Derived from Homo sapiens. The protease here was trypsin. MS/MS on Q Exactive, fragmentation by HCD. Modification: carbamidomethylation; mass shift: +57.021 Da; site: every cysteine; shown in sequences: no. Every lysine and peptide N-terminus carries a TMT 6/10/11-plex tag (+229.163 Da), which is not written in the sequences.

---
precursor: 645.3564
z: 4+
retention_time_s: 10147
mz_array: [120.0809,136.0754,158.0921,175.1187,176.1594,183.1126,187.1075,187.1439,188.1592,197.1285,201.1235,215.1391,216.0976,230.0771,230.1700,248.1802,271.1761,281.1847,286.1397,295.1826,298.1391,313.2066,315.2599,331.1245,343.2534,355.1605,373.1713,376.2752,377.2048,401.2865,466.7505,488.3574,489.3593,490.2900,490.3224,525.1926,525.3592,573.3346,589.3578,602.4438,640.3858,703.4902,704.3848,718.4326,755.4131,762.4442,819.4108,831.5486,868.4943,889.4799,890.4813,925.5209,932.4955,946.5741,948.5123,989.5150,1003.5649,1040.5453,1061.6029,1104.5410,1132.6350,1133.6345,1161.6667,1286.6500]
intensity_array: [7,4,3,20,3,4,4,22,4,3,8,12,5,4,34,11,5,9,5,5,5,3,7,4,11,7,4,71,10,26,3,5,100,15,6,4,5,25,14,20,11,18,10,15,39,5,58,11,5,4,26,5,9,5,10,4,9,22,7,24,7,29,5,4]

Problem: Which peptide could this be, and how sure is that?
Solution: M[+15.9949]LVDDIGDVTITNDGATILK
P(correct): 99%
Could also be: nothing close

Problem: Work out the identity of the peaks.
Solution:
183.11	internal VT-H2O
187.14	internal TI-CO
197.13	internal TI-H2O
201.12	internal VT
215.14	internal TI
216.10	internal TN
230.08	internal ND
230.17	whole tag
286.14	internal DIG
331.12	internal TND
373.17	internal GDVT
376.28	y1
377.20	b1
489.36	y2
490.29	b2
525.36	b3-CH4SO
589.36	b3
602.44	y3
640.39	b4-CH4SO
703.49	y4
704.38	b4
755.41	b5-CH4SO
819.41	b5
831.55	y6
868.49	b6-CH4SO
925.52	b7-CH4SO
932.50	b6
946.57	y7
989.52	b7
1040.55	b8-CH4SO
1104.54	b8
1161.67	y9
1286.65	b10-H2O
Likely interfering peptide: LFLDGDILR (2+), giving y1 175.12, y3 401.29, b2 490.32, y5 573.33, b4 718.43, b6 890.48, y8 948.51, b7 1003.56